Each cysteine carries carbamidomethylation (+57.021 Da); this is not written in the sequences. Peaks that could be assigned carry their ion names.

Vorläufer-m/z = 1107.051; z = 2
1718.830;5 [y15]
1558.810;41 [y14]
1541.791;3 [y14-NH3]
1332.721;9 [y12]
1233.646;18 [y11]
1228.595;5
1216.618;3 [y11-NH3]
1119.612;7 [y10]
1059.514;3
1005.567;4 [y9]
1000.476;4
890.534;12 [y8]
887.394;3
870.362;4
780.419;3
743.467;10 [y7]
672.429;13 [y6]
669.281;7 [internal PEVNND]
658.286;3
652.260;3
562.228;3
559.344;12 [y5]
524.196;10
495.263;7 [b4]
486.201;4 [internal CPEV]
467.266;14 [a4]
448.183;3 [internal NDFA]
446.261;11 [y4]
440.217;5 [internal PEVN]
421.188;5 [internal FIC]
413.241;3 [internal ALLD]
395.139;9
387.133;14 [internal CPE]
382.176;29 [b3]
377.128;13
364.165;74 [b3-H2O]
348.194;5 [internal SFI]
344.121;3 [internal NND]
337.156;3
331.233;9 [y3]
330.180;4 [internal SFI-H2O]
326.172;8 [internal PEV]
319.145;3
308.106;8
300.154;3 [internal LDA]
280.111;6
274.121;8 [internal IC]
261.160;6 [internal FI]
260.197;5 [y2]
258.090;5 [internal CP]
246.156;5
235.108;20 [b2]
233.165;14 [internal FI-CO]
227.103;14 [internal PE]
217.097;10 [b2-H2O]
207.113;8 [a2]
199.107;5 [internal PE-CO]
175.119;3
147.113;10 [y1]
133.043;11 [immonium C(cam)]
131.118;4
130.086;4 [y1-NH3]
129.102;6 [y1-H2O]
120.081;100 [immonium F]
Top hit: FSFICPEVNNDFALLDALK
Probability correct: 99%
Explained intensity: 86%; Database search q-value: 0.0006; Precursor neutral mass: 2212.087 Da

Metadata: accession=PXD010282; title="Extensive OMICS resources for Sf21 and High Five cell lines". The study's record names Spodoptera frugiperda and Trichoplusia ni. Recorded for this sample: strain: Sf21; material: cells; extract: tryptic peptides, high pH reversed-phase prefractionated; method: MaxQuant Andromeda peak list, HCD FTMS. Enzyme: trypsin. The software merged each recognised isotope cluster into one peak at charge 1.